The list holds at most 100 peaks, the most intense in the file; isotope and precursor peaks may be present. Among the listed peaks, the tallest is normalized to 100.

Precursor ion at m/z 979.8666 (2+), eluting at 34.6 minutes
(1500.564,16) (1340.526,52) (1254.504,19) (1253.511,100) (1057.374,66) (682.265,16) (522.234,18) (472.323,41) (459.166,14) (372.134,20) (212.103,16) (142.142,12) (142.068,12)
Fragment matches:
522.234,y(5)
682.265,y(6)
1253.511,y(12)
1500.564,y(14)
212.103,b(2)
372.134,b(3)
459.166,b(4)
1254.504,y(12) isotope
Peptide: PNC(+57.02)SC(+57.02)SPVGSC(+57.02)AC(+57.02)AGSC(+57.02)K
Assignment confidence: strong
Alternatives: none in contention
Mass error: -1.2 ppm; Explained intensity: 55%; Backbone bonds with an ion: 6 of 17; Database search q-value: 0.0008; Species: Homo sapiens; Observed mass: 1957.719 Da; Stretches of unproven order: P1-N2, C5-S6, P7-A12, A14-K18

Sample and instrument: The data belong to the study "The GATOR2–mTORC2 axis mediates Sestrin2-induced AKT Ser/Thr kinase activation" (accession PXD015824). organism=Homo sapiens. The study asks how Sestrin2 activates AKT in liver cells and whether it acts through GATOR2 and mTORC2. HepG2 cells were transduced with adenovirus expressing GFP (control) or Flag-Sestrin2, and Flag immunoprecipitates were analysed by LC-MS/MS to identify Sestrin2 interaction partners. Sample conditions: strain: HepG2; material: cell lysate; extract: anti-Flag pull-down; time: 24 h after adenovirus. Digestion was done with trypsin. MS/MS on Orbitrap Fusion, fragmentation by HCD.